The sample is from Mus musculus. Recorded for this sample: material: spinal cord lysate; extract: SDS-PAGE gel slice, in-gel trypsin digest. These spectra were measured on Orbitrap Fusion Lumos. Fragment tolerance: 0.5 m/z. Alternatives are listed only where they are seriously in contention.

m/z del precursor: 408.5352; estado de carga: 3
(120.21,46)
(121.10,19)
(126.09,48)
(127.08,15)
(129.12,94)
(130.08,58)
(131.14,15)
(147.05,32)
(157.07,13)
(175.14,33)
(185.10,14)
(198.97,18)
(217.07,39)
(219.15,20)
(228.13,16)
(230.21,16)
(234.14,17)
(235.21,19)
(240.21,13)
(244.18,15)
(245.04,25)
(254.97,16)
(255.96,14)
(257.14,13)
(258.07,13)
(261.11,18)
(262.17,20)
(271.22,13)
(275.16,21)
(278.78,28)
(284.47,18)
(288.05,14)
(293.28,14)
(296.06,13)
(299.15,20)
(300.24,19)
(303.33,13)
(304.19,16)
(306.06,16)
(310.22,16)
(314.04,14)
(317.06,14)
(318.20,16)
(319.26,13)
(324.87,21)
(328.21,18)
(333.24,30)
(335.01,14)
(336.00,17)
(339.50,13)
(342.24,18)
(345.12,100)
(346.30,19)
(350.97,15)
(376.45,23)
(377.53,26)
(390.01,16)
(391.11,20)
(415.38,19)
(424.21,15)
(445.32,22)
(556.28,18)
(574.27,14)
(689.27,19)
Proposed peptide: FNDGTDEK[Acetyl]KK (60%) / FNDGTDEKK[Acetyl]K (35%)
Too few site-determining ions to place the modification firmly.
Species: Mus musculus
Peak annotations for the leading candidate:
* 120.21 = imm F
* 129.12 = y1-H2O
* 147.05 = y1
* 234.14 = a2
* 262.17 = b2
* 275.16 = y2
* 345.12 = y5++
* 424.21 = y7++
* 445.32 = y3
* 574.27 = y4
* 689.27 = y5